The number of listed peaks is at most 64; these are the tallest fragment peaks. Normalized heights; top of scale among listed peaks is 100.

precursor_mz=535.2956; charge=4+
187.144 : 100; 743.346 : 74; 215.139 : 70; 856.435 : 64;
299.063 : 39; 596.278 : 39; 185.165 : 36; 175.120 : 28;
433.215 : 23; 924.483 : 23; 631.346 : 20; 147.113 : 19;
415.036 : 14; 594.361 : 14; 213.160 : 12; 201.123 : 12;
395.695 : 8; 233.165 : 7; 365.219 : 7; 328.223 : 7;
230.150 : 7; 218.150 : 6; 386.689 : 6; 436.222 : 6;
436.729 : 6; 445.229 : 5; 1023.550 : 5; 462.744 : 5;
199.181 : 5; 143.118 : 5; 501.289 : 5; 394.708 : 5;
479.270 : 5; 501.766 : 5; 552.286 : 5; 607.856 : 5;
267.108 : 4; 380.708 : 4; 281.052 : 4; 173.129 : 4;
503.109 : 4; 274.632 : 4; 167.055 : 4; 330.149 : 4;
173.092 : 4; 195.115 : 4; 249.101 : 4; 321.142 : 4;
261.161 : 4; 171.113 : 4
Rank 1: VLEHTAHTLLVGDSATKFAK
Est. probability: 99%
PTMs: none
Theoretical neutral mass: 2137.1532 Da
Share of listed intensity explained: 23%
Cleavages seen: 11 of 19
Protein match: N(4)-(Beta-N-acetylglucosaminyl)-L-asparaginase (AGA, A0A5F5PLI4)
Organism: Equus caballus
Measured neutral mass: 2137.153 Da
Peak identities:
ion	m/z
y1 +K	147.113
y2 +A	218.150
y3 +F	365.219
y5 +TK	594.361
y9	924.483
y9²⁺	462.744
y10 +V	1023.550
b2 +VL	213.160
b4 +EH	479.270
b7²⁺ +TAH	394.708
b8²⁺ +T	445.229
b9²⁺ +L	501.766
b11²⁺ +LV	607.856
y2-NH3	201.123
b8-H2O²⁺	436.222
a2	185.165
int TLL	328.223

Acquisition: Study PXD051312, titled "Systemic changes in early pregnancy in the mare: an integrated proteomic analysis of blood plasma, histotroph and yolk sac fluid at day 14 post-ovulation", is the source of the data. Sample origin: Equus caballus. The sample was digested using trypsin. Fragmented using HCD.